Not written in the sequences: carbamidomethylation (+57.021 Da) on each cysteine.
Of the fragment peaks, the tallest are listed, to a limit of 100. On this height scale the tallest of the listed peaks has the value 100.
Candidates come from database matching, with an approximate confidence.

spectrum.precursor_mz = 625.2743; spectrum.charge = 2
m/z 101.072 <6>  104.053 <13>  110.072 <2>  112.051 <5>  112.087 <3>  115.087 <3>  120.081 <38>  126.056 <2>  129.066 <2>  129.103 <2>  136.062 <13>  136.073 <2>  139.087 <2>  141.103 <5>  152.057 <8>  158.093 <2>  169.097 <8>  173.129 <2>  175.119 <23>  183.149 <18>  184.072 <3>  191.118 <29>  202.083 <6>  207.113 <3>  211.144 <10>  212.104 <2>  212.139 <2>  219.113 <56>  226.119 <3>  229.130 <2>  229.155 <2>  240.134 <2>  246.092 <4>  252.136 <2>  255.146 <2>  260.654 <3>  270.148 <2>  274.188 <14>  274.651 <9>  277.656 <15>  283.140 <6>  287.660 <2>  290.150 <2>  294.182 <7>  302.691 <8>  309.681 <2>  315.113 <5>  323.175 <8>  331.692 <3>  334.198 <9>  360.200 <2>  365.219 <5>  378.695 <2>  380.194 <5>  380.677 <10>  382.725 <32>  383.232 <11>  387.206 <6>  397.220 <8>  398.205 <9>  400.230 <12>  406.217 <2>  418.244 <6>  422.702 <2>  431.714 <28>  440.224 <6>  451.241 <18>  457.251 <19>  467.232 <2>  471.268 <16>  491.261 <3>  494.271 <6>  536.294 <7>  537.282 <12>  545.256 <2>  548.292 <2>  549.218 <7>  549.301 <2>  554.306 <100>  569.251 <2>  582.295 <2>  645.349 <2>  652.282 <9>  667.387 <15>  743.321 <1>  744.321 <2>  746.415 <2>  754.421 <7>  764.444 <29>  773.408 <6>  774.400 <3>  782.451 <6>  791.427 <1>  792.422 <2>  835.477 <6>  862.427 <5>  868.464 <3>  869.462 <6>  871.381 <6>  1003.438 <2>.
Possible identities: {"FAAPLT[Phospho]AGS[Phospho]VR": "99%"}
Error: +2.8 ppm | Cleavages seen: 6 of 10 | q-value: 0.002 | Source protein: Regulator of nonsense transcripts 1 homolog (2E4.130, Q9HEH1) | Position in protein: 924-934 | Precursor neutral mass: 1248.534 Da | Residues the ladder does not order: F1-A2, L5-T6, A7-S9
Assignments:
Imm-R-NH3	112.087
Imm-F	120.081
y1-NH3	158.093
y1	175.119
a2	191.118
b2	219.113
int(AAP)	240.134
y2	274.188
b3	290.150
b4	387.206
y4-H3PO4	400.230
y8-H3PO4(2+)	431.714
y9-H3PO4(2+)	467.232
y5-H3PO4	471.268
y5	569.251
y6-H3PO4	652.282
y8-H3PO4	862.427

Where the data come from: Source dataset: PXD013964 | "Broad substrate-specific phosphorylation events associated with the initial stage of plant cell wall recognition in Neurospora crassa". Sample origin: Neurospora crassa. Conditions of this sample: strain: FGSC 2489; genotype: wild type; medium: Vogel's salts, pre-grown on 2% sucrose; treatment: glucomannodextrins; dose: 2 mM; time: 2 minute; extract: IMAC phosphopeptide enrichment. Protein cleavage by trypsin. The instrument in this experiment was Q Exactive.